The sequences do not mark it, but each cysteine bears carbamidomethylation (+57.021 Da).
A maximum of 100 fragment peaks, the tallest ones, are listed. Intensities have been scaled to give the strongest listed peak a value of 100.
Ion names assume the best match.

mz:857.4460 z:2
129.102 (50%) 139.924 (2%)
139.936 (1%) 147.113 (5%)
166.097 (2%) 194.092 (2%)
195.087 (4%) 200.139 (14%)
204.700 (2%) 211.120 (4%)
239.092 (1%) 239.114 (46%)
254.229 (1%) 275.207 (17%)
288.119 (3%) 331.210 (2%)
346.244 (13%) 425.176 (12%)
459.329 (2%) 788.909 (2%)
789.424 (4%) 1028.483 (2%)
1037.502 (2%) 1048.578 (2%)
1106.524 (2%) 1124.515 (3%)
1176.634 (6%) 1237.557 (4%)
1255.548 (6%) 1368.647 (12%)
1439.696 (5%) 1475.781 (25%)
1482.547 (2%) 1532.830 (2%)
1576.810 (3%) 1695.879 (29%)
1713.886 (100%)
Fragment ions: 147.113 y1, 275.207 y2, 346.244 y3, 459.329 y4, 1176.634 y10, 1475.781 y13, 1576.810 y14, 788.909 y14 2+, 239.114 b2, 425.176 b4, 1037.502 b9, 1124.515 b10, 1255.548 b11, 1368.647 b12, 1439.696 b13, 129.102 y1-H2O, 1106.524 b10-H2O, 1237.557 b11-H2O, 211.120 a2, 1713.886 precursor, 200.139 internal-AK, 288.119 internal-TGE
Candidates, best first:
1. HTGEIEQELSMIAKK (0.99)
Modifications: none; Theoretical neutral mass: 1712.8767 Da; Mass error: +0.4 ppm; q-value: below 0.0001; Protein's organism: Nitrososphaera viennensis; Measured neutral mass: 1712.877 Da; Residues whose order the peaks leave open: G3-E4, E6-L9

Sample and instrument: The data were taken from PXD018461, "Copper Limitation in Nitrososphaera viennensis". Sample origin: Nitrososphaera viennensis EN76. The sample: strain: EN76; material: cells; treatment: copper limitation (TETA chelator); time: 13 days; extract: TRIzol protein extract. Proteolysis was carried out with trypsin. Measured on Q Exactive Plus. Fragments with a clear isotope pattern were recalculated as singly charged ions.